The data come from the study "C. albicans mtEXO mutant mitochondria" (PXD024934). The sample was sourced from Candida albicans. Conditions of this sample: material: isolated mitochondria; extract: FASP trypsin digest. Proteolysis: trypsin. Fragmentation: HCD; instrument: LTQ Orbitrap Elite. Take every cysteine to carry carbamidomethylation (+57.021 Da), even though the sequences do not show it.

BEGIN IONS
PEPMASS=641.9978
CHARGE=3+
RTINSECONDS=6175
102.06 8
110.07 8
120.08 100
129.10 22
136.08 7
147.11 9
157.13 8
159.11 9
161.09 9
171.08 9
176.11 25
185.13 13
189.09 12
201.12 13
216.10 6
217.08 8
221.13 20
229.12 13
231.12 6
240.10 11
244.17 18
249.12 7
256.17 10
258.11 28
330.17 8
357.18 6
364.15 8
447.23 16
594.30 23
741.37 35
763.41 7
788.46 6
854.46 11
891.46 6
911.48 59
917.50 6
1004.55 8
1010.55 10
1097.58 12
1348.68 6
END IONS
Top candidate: FTDLVNTELQDEFKPK
Probability correct: 99%
Also possible: n/a
Backbone bonds with an ion: 8 of 15 | Protein match: Mmc1 C-terminal domain-containing protein (CAALFM_C200590WA, A0A1D8PG47) | Protein's organism: Candida albicans | Measured neutral mass: 1922.972 Da | Order not shown by the fragments: F1-T2, L4-V5, N6-E8, D11-K14
Ion assignments: 147.11 [y1], 244.17 [y2], 763.41 [y6], 891.46 [y7], 1004.55 [y8], 1348.68 [y11], 249.12 [b2], 364.15 [b3], 129.10 [y1-18], 231.12 [b2-18], 221.13 [a2], 330.17 [internal-TDL], 357.18 [internal-LQD], 102.06 [immonium E], 120.08 [immonium F]